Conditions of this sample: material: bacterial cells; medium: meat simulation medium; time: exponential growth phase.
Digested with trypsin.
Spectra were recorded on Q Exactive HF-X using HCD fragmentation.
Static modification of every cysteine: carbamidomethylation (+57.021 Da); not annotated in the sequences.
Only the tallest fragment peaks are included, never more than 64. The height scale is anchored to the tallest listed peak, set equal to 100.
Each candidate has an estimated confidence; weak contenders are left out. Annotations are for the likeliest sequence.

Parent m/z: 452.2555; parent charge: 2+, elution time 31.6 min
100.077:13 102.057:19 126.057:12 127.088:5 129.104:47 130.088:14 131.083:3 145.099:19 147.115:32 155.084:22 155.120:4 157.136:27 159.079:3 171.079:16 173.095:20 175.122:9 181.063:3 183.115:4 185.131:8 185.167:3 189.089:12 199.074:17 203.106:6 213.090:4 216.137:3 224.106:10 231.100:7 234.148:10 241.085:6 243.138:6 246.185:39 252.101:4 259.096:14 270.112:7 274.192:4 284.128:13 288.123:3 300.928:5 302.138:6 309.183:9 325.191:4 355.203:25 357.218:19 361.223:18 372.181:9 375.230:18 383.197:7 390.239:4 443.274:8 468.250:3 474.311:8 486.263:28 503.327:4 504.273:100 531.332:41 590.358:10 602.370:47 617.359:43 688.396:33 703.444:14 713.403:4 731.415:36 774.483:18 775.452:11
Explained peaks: y6 at 602.370; y5 at 531.332; y7 at 731.415; b2-H2O at 155.084; b2 at 173.095; a2 at 145.099; imm. E at 102.057; int(GLSV) at 357.218; y3 at 361.223; b3-H2O at 284.128; y1 at 175.122; y4 at 474.311; b3 at 302.138; y7-H2O at 713.403; y2 at 274.192
Candidates, best first: {"ATEAGLSVR": "99%"}
Molecular formula: C37H66N12O14; Monoisotopic mass: 902.4821 Da; Mass error: +15.8 ppm; Share of listed intensity explained: 29%; Bond coverage: 7 of 8; Protein's organism: Brochothrix thermosphacta; Measured neutral mass: 902.496 Da; Stretches of unproven order: A1-T2
Likely also present: KAISLGVSK [z=2] - y1 at 147.115; y2 at 234.148; y4 at 390.239; y5 at 503.327; y6 at 590.358; y7 at 703.444; y8 at 774.483